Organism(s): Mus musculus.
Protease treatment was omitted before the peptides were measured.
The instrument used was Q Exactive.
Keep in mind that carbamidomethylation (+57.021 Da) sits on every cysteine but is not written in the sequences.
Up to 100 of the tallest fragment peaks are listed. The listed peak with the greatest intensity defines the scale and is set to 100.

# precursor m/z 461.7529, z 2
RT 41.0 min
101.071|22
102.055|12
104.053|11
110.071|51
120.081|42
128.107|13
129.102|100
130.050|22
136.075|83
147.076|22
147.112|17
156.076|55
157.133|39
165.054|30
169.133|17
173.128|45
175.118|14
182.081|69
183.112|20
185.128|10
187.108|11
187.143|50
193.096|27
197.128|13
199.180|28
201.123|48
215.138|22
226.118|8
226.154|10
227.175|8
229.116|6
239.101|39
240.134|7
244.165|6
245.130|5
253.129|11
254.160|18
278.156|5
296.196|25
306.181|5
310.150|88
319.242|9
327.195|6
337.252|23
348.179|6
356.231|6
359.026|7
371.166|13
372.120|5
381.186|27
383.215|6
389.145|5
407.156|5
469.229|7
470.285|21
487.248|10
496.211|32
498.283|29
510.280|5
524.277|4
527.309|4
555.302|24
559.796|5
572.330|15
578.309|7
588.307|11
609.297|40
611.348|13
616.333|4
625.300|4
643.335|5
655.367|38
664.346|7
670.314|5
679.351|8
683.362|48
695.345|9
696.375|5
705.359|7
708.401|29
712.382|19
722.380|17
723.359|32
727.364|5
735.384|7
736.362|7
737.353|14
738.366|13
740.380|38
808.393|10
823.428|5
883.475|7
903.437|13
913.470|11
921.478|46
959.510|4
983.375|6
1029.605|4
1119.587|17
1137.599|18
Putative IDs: {"VTIIDAPGH": 0.99}
Mods: none | Theoretical neutral mass: 921.4920 Da | Precursor error: -0.8 ppm | Bonds covered: 7 of 8 | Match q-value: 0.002 | Order not shown by the fragments: P7-G8
Matched peaks:
110.071 H immonium
156.076 y1
173.128 a2
183.112 b2-H2O
201.123 b2
226.118 int APG
296.196 b3-H2O
310.150 y3
381.186 y4
496.211 y5
609.297 y6
722.380 y7
823.428 y8